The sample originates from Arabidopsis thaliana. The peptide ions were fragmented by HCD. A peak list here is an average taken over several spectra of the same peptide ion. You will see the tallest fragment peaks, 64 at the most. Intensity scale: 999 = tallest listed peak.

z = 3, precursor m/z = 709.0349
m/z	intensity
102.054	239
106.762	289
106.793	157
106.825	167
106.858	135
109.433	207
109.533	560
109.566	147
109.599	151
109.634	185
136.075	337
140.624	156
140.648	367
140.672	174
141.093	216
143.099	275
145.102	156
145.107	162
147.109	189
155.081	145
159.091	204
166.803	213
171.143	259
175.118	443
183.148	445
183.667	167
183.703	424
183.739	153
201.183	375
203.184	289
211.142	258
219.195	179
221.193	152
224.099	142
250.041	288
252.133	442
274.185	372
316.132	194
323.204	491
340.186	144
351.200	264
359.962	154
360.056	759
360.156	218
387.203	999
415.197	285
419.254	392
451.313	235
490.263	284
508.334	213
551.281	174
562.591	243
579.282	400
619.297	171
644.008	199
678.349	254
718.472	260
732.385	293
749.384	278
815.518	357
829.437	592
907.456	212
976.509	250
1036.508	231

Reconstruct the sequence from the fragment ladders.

Neutral mass 2124.083 Da (precursor m/z 709.0349, 3+).

y-ion ladder, read starting at the C-terminus, from H2O plus a proton (19.018):
y1 175.118: +156.100 = R
y2 274.185: +99.067 = V
y4 490.263: +216.078 = a gap, perhaps C + L/I, or D + T, or E + S
y5 619.297: +129.034 = E
y6 732.385: +113.088 = L/I
y7 829.437: +97.052 = P
y8 976.509: +147.072 = F
Mass difference, last y ion to MH+: 1148.58 = a stretch of undetermined residues

The b series goes from the N-terminus, and its starting value is a proton (1.007):
b1 419.254: +418.247 = N with the terminal +304.21
b(n) 579.282: +160.028 = a gap, perhaps C + G
b(n) 678.349: +99.067 = V
b(n) 749.384: +71.035 = A
b(n) 907.456: +158.072 = a gap, perhaps A + S, or G + T
b(n) 1036.508: +129.052 = E

Between the cleavages of b 1036.508 and y 976.509, by the precursor mass: 113.08 = L/I

Combined: [iTRAQ8plex]-N<gap 160.028>VA<gap 158.072>ELFPLE<gap 216.078>VR. These steps give only the mass of each gap. L is written for L/I.

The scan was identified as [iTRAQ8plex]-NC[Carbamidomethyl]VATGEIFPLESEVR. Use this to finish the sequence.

The gap of 160.028 is C[Carbamidomethyl], calculated 160.031.
The gap of 158.072 is TG, calculated 158.069.
The gap of 216.078 is SE, calculated 216.075.
Its calculated mass is 2124.083 Da, and the precursor gives 2124.083.

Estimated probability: 99%
Peaks accounted for:
ion	m/z
imm(E)	102.054
y1	175.118
y2	274.185
internal PLE	340.186
b1	419.254
y4	490.263
a2	551.281
b2	579.282
y5	619.297
b3	678.349
y6	732.385
b4	749.384
y7	829.437
b6	907.456
y8	976.509
b7	1036.508